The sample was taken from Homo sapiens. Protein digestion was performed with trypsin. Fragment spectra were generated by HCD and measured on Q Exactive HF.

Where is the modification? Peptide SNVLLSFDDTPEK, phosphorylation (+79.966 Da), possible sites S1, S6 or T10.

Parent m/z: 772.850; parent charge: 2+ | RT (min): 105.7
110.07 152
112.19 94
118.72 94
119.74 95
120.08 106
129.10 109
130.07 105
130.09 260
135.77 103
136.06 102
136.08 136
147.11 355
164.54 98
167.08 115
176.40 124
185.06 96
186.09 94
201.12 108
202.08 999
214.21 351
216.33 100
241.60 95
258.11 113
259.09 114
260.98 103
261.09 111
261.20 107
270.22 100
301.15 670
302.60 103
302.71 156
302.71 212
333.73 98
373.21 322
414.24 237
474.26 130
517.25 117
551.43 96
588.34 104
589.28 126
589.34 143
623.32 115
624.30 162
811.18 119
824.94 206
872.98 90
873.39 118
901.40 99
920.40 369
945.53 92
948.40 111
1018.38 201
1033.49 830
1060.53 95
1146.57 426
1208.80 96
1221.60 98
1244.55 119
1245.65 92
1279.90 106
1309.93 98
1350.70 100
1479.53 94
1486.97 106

The modification is assigned to S6: SNVLLS(ph)FDDTPEK. S6 fits y4 at 474.26 and y5 at 589.28; the alternative, T10, fails to. b2 at 202.08, b3 at 301.15 and b4 at 414.24: consistent with S6, not with S1.

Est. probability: 99%
Peak assignments:
* 147.11 = y1 +K
* 373.21 = y3 +PE
* 474.26 = y4 +T
* 589.28 = y5 +D
* 1018.38 = y8 +S(ph)FD
* 1244.55 = y10 +LL
* 202.08 = b2 +SN
* 301.15 = b3 +V
* 414.24 = b4 +L
* 129.10 = y1-H2O
* 130.09 = y1-NH3
* 920.40 = y8-H3PO4
* 1033.49 = y9-H3PO4
* 517.25 = y9-H3PO4(2+)
* 1146.57 = y10-H3PO4
* 1245.65 = y11-H3PO4
* 623.32 = y11-H3PO4(2+)
* 185.06 = b2-NH3
* 120.08 = imm. F